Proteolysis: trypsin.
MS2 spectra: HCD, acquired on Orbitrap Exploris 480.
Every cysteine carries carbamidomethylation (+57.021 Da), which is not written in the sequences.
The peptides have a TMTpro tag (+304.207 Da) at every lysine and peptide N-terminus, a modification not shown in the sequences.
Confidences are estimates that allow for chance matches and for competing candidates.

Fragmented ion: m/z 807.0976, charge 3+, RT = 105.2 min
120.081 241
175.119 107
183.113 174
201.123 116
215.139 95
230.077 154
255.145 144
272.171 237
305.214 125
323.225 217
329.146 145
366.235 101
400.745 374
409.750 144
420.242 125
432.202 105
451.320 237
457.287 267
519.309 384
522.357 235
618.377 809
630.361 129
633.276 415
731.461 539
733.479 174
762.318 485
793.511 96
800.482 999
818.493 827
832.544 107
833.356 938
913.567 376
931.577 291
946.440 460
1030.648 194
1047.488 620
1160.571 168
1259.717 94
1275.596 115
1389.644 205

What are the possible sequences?
DVVLSIVNDLTIAESNCPR
Confidence in the match: 99%

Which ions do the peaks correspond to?
mz,ion
800.482,b5-H2O
833.356,y7
818.493,b5
618.377,b3
1047.488,y9
731.461,b4
762.318,y6
946.440,y8
633.276,y5
519.309,b2
913.567,b6-H2O
931.577,b6
272.171,y2
1389.644,y12
1030.648,b7
183.113,internal LS-H2O
1160.571,y10
230.077,internal ND
329.146,internal VND
255.145,y2-NH3
305.214,tag ion
420.242,b1
201.123,internal LS
1275.596,y11
175.119,y1
432.202,y3
215.139,internal LT
1259.717,b9